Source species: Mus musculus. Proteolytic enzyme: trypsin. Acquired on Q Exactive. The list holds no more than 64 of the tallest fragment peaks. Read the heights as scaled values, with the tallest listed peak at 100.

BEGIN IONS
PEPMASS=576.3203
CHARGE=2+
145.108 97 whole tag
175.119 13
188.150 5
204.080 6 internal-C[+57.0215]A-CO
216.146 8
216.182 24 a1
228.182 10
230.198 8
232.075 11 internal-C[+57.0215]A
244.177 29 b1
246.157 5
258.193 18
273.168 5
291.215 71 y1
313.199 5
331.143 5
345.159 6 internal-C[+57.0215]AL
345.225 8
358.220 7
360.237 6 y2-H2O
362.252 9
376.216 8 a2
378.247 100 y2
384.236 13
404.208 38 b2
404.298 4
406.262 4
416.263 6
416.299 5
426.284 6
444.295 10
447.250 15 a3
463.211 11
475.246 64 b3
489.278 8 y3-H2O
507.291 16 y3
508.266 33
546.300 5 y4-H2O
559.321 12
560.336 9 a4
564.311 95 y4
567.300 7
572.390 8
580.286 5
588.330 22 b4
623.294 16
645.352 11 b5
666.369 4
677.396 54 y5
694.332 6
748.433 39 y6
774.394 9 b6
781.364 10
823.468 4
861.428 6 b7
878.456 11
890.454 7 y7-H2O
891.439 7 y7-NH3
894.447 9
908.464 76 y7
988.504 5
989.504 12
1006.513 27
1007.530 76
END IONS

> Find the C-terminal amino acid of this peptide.
Lysine, symbol K.

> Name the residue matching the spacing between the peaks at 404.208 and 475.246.
The gap equals 71.038 and corresponds to alanine (A), which has a residue mass of 71.037.

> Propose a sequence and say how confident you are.
- [+144.1021]-VC[+57.0215]ALGESK[+144.1021] (prob. 0.99)

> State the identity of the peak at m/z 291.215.
It is y1 at m/z 291.215: the last residue (K), charge 1+.

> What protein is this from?
WD repeat-containing protein 1 (Wdr1, O88342), residues 224 to 231.

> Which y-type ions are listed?
y1, y2, y3, y4, y5, y6 and y7.

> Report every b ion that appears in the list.
b1, b2, b3, b4, b5, b6 and b7.